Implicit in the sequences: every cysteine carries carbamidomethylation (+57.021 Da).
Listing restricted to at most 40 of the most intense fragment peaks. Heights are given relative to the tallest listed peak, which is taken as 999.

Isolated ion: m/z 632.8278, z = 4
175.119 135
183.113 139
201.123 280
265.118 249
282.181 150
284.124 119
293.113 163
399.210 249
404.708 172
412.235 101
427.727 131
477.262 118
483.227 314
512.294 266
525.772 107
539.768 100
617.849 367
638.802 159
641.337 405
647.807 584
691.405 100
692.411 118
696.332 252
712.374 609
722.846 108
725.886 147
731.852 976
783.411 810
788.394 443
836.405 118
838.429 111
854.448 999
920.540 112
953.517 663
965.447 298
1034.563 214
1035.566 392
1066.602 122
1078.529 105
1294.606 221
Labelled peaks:
* 175.119 = y1
* 183.113 = LS-H2O internal
* 201.123 = LS internal
* 265.118 = a2
* 282.181 = PAI internal
* 284.124 = DPA internal
* 293.113 = b2
* 399.210 = y3
* 412.235 = y12^3
* 427.727 = y8^2
* 477.262 = y9^2
* 483.227 = b8^2
* 512.294 = y4
* 539.768 = b9^2
* 617.849 = y12^2
* 638.802 = b11-H2O^2
* 641.337 = y5
* 647.807 = b11^2
* 696.332 = b12^2
* 712.374 = y6
* 722.846 = b13-H2O^2
* 725.886 = y14^2
* 731.852 = b13^2
* 783.411 = y7
* 788.394 = b14^2
* 836.405 = b7
* 838.429 = y16-NH3^2
* 854.448 = y8
* 953.517 = y9
* 965.447 = b8
* 1066.602 = y10
* 1078.529 = b9
* 1294.606 = b11
Top hit: YELHHGVEITDPAIVAAAELSHR
Probability correct: 99%
Theoretical neutral mass: 2527.2819 Da | Precursor error: +0.1 ppm | Explained intensity: 89% | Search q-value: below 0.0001 | Species: Cupriavidus necator | Observed mass: 2527.282 Da | Stretches of unproven order: Y1-E2, L3-V7, T10-D11, S21-H22

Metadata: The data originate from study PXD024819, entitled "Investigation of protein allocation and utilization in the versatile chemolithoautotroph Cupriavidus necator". The sample derives from Cupriavidus necator H16. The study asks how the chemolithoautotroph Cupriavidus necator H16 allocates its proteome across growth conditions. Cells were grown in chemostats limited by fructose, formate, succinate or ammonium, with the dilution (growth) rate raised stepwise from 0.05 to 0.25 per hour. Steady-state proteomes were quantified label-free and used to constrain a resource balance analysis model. Experimental condition: strain: H16 (DSM 428); genome: GCA_000009285.2; material: whole cells; setting: chemostat steady state; medium: minimal medium, ammonium limitation (fructose carbon source); dilution rate: 0.25 per hour. The peptides result from digestion with trypsin. MS instrument: Q Exactive HF | fragmentation: HCD.